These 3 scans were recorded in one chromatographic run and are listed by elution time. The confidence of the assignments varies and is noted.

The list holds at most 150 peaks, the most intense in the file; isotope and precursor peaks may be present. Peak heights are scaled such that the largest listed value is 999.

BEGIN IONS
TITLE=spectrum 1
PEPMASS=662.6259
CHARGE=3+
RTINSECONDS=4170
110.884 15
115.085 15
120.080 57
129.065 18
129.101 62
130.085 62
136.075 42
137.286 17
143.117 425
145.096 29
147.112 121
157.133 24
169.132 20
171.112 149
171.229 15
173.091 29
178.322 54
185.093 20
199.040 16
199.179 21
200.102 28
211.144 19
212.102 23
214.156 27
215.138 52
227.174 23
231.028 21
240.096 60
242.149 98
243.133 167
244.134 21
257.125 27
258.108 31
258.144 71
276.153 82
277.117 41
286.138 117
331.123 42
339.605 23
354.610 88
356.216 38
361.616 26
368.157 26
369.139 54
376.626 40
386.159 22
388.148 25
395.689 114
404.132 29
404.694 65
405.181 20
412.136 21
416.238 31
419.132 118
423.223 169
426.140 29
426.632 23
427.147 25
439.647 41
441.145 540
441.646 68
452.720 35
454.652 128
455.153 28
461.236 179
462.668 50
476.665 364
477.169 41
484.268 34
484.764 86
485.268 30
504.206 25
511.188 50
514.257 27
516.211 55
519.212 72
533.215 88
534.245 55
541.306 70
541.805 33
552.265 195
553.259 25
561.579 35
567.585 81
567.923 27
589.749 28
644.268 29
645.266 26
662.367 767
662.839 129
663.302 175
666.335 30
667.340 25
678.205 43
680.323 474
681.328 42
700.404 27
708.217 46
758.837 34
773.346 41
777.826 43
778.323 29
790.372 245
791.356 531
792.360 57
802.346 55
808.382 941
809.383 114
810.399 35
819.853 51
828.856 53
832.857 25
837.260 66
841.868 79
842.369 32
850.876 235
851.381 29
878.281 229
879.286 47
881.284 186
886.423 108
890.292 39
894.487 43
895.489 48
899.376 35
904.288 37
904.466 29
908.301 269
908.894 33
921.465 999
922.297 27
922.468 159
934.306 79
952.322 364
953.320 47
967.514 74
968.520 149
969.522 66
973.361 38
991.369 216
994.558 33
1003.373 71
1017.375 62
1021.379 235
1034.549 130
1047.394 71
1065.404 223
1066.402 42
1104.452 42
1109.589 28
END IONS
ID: GLDPSTQEAIIQQEFEK plus an iron(III) ion in place of three protons (+52.911 Da), site not determined (fairly confident, 90%)
What each peak is: 120.080 -> imm. F, 129.101 -> y1-H2O, 130.085 -> y1-NH3, 143.117 -> a2, 147.112 -> y1, 171.112 -> b2, 185.093 -> int. PS, 199.179 -> int. II-CO, 214.156 -> int. IQ-CO, 227.174 -> int. II, 240.096 -> int. QE-H2O, 242.149 -> int. IQ, 257.125 -> int. QQ, 258.108 -> int. QE, 258.144 -> a3, 276.153 -> y2, 277.117 -> int. EF, 286.138 -> b3, 395.689 -> y6-H2O^2, 404.694 -> y6^2, 423.223 -> y3, 452.720 -> y7-NH3^2, 461.236 -> y7^2, 552.265 -> y4, 553.259 -> b6-H2O, 567.585 -> y14^3, 567.923 -> y14^3 13C, 644.268 -> y10^2, 680.323 -> y5, 681.328 -> y5 13C, 790.372 -> y6-H2O, 791.356 -> y6-NH3, 792.360 -> y6-NH3 13C, 802.346 -> y13^2, 808.382 -> y6, 809.383 -> y6 13C, 841.868 -> y14-H2O^2, 842.369 -> y14-H2O^2 13C, 850.876 -> y14^2, 851.381 -> y14^2 13C, 881.284 -> b8, 899.376 -> y15-H2O^2, 921.465 -> y7, 922.468 -> y7 13C, 934.306 -> b9-H2O, 952.322 -> b9, 953.320 -> b9 13C, 1034.549 -> y8, 1047.394 -> b10-H2O, 1065.404 -> b10, 1066.402 -> b10 13C

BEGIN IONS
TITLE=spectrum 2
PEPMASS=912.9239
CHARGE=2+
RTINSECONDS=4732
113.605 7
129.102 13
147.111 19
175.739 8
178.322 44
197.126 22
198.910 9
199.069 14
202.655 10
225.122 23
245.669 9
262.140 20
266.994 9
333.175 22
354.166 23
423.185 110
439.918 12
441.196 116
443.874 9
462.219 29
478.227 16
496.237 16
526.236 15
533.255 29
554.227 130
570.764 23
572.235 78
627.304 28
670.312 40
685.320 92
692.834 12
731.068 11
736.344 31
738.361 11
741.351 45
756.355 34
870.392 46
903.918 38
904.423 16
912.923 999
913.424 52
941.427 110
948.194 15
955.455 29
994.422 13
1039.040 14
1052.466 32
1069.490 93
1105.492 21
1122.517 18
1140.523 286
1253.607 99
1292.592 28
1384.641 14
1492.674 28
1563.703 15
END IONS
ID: [-18.0106]-EIESMIAQAEAHAEADK (leaning, 75%)
What each peak is: 129.102 -> y1-H2O, 147.111 -> y1, 197.126 -> a2, 225.122 -> b2, 262.140 -> y2, 333.175 -> y3, 354.166 -> b3, 423.185 -> b4-H2O, 441.196 -> b4, 462.219 -> y4, 526.236 -> y10-H2O^2, 533.255 -> y5, 554.227 -> b5-H2O, 570.764 -> y11^2, 572.235 -> b5, 627.304 -> y12^2, 670.312 -> y6, 685.320 -> b6, 692.834 -> y13^2, 736.344 -> y14^2, 741.351 -> y7, 756.355 -> b7, 870.392 -> y8, 903.918 -> parent-H2O^2, 904.423 -> parent-H2O^2 13C, 912.923 -> parent^2, 913.424 -> parent^2 13C, 941.427 -> y9, 955.455 -> b9, 1052.466 -> y10-NH3, 1069.490 -> y10, 1122.517 -> y11-H2O, 1140.523 -> y11, 1253.607 -> y12, 1292.592 -> b12, 1384.641 -> y13, 1492.674 -> b14, 1563.703 -> b15

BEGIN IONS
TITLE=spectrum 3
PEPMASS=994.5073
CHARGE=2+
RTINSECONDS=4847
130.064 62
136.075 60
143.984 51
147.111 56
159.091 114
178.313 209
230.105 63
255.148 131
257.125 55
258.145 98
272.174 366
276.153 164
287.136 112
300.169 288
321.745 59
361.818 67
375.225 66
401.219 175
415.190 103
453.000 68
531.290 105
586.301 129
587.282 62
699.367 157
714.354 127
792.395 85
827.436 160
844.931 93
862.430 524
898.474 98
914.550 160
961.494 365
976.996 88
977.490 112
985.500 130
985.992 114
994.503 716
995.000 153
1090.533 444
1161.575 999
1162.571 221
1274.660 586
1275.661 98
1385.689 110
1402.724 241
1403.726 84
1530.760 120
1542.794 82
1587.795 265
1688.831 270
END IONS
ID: WLTGQQLAEVYN[-17.0265]NLVEK (leaning, 65%); else WLTGQQLAEVYNN[-17.0265]LVEK (doubtful, 5%)
Positional isomers that this scan does not fully resolve.
What each peak is for the leading candidate: 136.075 -> imm. Y, 147.111 -> y1, 159.091 -> imm. W, 257.125 -> int. QQ, 258.145 -> y2-H2O, 272.174 -> a2, 276.153 -> y2, 287.136 -> int. TGQ, 300.169 -> b2, 375.225 -> y3, 401.219 -> b3, 415.190 -> int. TGQQ, 586.301 -> b5, 699.367 -> y6, 714.354 -> b6, 827.436 -> b7, 844.931 -> y15^2, 862.430 -> y7, 898.474 -> b8, 961.494 -> y8, 985.500 -> parent-H2O^2, 994.503 -> parent^2, 995.000 -> parent^2 13C, 1090.533 -> y9, 1161.575 -> y10, 1162.571 -> y10 13C, 1274.660 -> y11, 1275.661 -> y11 13C, 1385.689 -> y12-NH3, 1402.724 -> y12, 1403.726 -> y12 13C, 1530.760 -> y13, 1587.795 -> y14, 1688.831 -> y15

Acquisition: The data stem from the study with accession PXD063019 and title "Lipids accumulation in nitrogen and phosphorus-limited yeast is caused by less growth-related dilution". Organisms in this study: Yarrowia lipolytica and Rhodotorula toruloides. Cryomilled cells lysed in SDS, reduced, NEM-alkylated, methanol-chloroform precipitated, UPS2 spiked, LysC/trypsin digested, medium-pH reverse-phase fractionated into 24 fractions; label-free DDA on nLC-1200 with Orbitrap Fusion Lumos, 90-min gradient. Sample details: strain: IFO0880; material: cells; method: label-free data-dependent acquisition, Orbitrap Fusion Lumos. Proteolytic enzyme: trypsin. Which fragmentation method? HCD.